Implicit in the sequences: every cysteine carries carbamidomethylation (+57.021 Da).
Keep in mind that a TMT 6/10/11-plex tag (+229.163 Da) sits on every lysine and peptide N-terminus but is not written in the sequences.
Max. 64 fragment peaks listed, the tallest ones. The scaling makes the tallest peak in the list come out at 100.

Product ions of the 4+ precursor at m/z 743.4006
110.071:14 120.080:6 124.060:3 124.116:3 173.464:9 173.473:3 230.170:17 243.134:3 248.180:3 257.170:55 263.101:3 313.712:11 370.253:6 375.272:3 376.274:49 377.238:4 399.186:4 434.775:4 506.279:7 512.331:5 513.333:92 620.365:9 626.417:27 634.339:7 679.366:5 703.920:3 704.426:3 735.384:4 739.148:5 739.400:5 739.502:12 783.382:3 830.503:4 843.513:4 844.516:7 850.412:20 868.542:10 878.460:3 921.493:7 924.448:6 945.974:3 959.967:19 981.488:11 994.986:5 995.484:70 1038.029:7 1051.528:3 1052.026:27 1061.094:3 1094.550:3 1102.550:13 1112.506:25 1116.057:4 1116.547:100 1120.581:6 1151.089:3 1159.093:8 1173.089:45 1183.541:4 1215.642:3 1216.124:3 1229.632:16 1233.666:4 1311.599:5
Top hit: FEQTDFDAQPRPWAAIELIHK
Confidence: 99%
Cleavages seen: 17 of 20
Fragment annotation: {"y1": 376.274, "y2": 513.333, "y2^2": 257.170, "y3": 626.417, "y3^2": 313.712, "y4": 739.502, "y4^2": 370.253, "y5": 868.542, "y5^2": 434.775, "y10^2": 703.920, "y12^2": 830.503, "y14^3": 620.365, "y16^2": 1061.094, "b1": 377.238, "b2": 506.279, "b3": 634.339, "b4": 735.384, "b5": 850.412, "b7": 1112.506, "b8": 1183.541, "b9": 1311.599, "b13^2": 924.448, "b14^2": 959.967, "b15^2": 995.484, "b16^2": 1052.026, "b17^2": 1116.547, "b18^2": 1173.089, "b19^2": 1229.632, "precursor-NH3^4": 739.148, "IE internal": 243.134, "DF internal": 263.101, "PRPWAA internal": 679.366, "immonium H": 110.071, "immonium F": 120.080, "tag ion": 230.170, "y10^2 13C": 704.426, "precursor-NH3^4 13C": 739.400}

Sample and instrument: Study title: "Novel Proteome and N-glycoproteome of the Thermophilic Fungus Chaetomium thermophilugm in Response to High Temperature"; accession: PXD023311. The sample derives from Thermochaetoides thermophila. Experimental condition: strain: CGMCC 3.17990; material: mycelium; medium: CCM medium; time: 3 days growth; temperature: 30, 50 and 55 °C mixed in one TMT set; fraction: 8. Enzyme used for proteolysis: trypsin. MS/MS on Q Exactive Plus, fragmentation by HCD.